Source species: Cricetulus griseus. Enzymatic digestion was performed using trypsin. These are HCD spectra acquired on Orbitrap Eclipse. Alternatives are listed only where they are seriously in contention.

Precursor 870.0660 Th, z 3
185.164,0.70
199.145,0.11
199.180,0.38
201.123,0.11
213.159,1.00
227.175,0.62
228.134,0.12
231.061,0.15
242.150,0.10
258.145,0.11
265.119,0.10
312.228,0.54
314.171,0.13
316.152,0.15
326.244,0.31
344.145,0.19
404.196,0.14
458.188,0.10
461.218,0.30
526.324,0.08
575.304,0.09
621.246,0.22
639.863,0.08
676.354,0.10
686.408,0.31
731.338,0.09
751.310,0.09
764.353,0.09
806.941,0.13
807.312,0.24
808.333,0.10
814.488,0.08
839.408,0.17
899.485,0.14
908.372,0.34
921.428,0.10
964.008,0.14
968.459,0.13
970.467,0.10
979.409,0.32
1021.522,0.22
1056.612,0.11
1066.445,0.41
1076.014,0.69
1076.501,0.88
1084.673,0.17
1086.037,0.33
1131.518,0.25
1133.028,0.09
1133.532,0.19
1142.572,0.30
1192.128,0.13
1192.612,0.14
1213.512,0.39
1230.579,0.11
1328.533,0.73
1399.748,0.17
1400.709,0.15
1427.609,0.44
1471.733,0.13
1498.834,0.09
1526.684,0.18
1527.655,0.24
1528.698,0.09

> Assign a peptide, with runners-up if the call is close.
1. DDLNPDC[+57.0215]LGHAGLVYEYTLGEEK (prob. 99%)

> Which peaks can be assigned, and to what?
ion	m/z
y(5)	575.304
y(6)	676.354
y(7)	839.408
y(8)	968.459
y(9)	1131.518
y(10)	1230.579
y(12)	1400.709
y(13)	1471.733
y(19)++	1076.014
y(20)++	1133.028
b(2)	231.061
b(3)	344.145
b(4)	458.188
y(2)-H2O	258.145
a(3)	316.152
y(20)++ iso1	1133.532